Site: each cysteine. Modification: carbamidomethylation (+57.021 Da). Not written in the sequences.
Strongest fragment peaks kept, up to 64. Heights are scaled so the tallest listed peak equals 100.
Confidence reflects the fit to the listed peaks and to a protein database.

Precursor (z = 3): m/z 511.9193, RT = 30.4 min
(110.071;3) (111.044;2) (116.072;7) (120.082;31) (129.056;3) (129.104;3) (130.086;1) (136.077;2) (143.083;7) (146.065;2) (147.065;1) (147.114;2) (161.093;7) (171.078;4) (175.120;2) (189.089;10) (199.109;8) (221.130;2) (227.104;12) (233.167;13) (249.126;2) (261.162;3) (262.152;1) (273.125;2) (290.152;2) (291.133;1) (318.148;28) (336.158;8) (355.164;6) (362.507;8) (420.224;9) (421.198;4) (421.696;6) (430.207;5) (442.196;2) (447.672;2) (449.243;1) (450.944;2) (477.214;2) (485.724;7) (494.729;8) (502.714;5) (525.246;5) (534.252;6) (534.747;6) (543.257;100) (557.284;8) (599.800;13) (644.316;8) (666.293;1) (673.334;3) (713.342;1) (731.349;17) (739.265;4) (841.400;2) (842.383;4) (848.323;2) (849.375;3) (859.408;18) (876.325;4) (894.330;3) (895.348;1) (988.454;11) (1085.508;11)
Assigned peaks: y(1) 175.120; y(2) 262.152; y(4) 420.224; y(5) 557.284; y(6) 644.316; y(7) 731.349; y(8) 859.408; y(8) 2+ 430.207; y(9) 988.454; y(9) 2+ 494.729; y(10) 1085.508; y(10) 2+ 543.257; y(11) 2+ 599.800; y(12) 2+ 673.334; b(2) 189.089; b(3) 336.158; b(4) 449.243; y(7)-H2O 713.342; y(8)-H2O 841.400; y(8)-NH3 842.383; y(8)-H2O 2+ 421.198; y(8)-NH3 2+ 421.696; y(9)-H2O 2+ 485.724; y(10)-H2O 2+ 534.252; y(10)-NH3 2+ 534.747; b(2)-H2O 171.078; b(3)-H2O 318.148; a(2) 161.093; PE-CO internal 199.109; TF-CO internal 221.130; PE internal 227.104; FL-CO internal 233.167; TF internal 249.126; FL internal 261.162; PEQ internal 355.164; PEQS internal 442.196; PEQSSH internal 666.293; H immonium 110.071; F immonium 120.082
Putative IDs:
1. STFLPEQSSHGTSR | 99%
Modifications: none
Elemental formula: C64H100N20O24
Calculated monoisotopic mass: 1532.7219 Da
Mass error: +9.2 ppm
Share of listed intensity explained: 84%
Bonds covered: 11 of 13
Protein match: Glutamate receptor ionotropic, delta-1 (GRID1, Q9ULK0)
Residues: 928-941
Neutral mass: 1532.736 Da
Residues whose order the peaks leave open: S1-T2, G11-T12

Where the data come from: Source organism: Homo sapiens. The technique used to fragment the peptides was HCD.